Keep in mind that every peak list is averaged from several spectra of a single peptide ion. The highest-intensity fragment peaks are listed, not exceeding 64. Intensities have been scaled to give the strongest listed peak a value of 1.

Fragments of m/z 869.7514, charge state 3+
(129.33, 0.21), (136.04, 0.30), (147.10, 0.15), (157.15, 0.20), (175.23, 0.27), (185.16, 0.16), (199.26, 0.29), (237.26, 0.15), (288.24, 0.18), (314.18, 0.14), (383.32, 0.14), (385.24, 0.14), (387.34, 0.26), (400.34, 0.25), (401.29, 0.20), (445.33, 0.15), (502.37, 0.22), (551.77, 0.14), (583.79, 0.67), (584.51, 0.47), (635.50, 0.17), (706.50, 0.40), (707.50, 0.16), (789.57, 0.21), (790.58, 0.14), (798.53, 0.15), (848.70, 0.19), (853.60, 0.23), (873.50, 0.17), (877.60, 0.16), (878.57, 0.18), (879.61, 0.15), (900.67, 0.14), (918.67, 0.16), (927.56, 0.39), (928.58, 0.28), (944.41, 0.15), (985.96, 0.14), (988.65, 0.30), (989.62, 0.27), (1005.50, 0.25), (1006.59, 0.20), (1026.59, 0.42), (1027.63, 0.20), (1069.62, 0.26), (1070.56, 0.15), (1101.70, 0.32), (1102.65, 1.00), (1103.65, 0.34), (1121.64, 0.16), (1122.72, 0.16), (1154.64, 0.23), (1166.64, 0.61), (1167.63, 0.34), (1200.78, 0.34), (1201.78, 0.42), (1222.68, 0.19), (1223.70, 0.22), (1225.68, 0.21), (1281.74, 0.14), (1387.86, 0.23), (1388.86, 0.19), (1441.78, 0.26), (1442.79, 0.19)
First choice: LLDGVHYEVQATDPSEM[Oxidation]GFDVIR
Posterior probability: 99%
PTMs: oxidation on M17
Molecular formula: C114H175N29O39S
Monoisotopic mass: 2606.2323 Da
Matched intensity: 45%
Matched peaks: 175.23 y1+ +R; 288.24 y2+ +I; 387.34 y3+ +V; 502.37 y4+ +D; 706.50 y6+ +GF; 853.60 y7+ +M[Oxidation]; 1069.62 y9+ +SE; 1166.64 y10+ +P; 583.79 y10++; 1281.74 y11+ +D; 635.50 b6+; 798.53 b7+ +Y; 927.56 b8+ +E; 1026.59 b9+ +V; 1154.64 b10+ +Q; 1225.68 b11+ +A; 1441.78 b13+ +TD; 157.15 y1-H2O+; 199.26 a2+; 136.04 imm. Y; 707.50 y6+ isotope; 928.58 b8+ isotope; 1027.63 b9+ isotope; 1070.56 y9+ isotope; 1167.63 y10+ isotope; 1442.79 b13+ isotope

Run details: The analysed material came from Zea mays. Acquired with HCD fragmentation. Fragment tolerance: 0.5 m/z.